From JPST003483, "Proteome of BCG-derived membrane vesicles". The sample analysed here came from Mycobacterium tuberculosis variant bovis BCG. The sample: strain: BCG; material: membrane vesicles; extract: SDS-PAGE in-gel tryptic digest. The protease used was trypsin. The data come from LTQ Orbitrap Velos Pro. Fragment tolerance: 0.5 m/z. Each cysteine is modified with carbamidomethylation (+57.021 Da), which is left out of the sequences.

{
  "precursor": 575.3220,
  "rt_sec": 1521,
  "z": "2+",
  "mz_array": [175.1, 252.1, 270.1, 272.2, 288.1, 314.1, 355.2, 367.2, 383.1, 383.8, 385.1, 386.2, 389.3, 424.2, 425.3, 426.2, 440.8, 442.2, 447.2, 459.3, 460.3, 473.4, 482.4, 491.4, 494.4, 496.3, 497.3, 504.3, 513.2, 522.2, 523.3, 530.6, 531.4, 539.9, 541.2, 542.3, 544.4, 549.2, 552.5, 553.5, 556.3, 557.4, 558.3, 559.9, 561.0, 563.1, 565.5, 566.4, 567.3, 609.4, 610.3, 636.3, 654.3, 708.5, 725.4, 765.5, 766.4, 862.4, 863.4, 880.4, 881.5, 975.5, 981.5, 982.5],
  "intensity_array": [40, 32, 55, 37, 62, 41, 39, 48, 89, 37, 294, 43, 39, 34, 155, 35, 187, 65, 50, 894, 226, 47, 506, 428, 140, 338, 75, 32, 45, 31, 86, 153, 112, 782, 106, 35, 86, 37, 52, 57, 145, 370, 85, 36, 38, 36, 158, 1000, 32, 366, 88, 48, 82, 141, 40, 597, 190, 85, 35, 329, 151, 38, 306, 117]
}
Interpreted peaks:
| m/z | ion |
|---|---|
| 566.4 | precursor-H2O++ |
| 539.9 | y(10)++ |
| 765.5 | y(7)+ |
| 491.4 | y(9)++ |
| 609.4 | y(5)+ |
| 496.3 | y(4)+ |
| 880.4 | y(8)+ |
| 981.5 | y(9)+ |
| 385.1 | b(4)+ |
| 766.4 | y(7)+ isotope |
| 440.8 | y(8)++ |
| 425.3 | y(3)+ |
| 881.5 | y(8)+ isotope |
| 708.5 | y(6)+ |
| 982.5 | y(9)+ isotope |
| 541.2 | b(6)+ |
| 383.1 | y(7)++ |
| 610.3 | y(5)+ isotope |
| 523.3 | b(6)-H2O+ |
| 862.4 | b(9)+ |
| 654.3 | b(7)+ |
| 497.3 | y(4)+ isotope |
| 442.2 | b(5)+ |
| 288.1 | y(2)+ |
| 270.1 | b(3)+ |
| 636.3 | b(7)-H2O+ |
| 367.2 | b(4)-H2O+ |
| 513.2 | a(6)+ |
| 386.2 | b(4)+ isotope |
| 725.4 | b(8)+ |
| 175.1 | y(1)+ |
| 975.5 | b(10)+ |
| 426.2 | y(3)+ isotope |
| 542.3 | b(6)+ isotope |
| 424.2 | b(5)-H2O+ |
| 252.1 | b(3)-H2O+ |
Proposed peptide: APTN[Deamidated]GVIAHLR (0.99)
Mods: deamidation on N4 | Formula: C50H84N16O15 | Theoretical neutral mass: 1148.6302 Da | Backbone bonds with an ion: 10 of 10 | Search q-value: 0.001 | Neutral mass: 1148.629 Da | Residues whose order the peaks leave open: none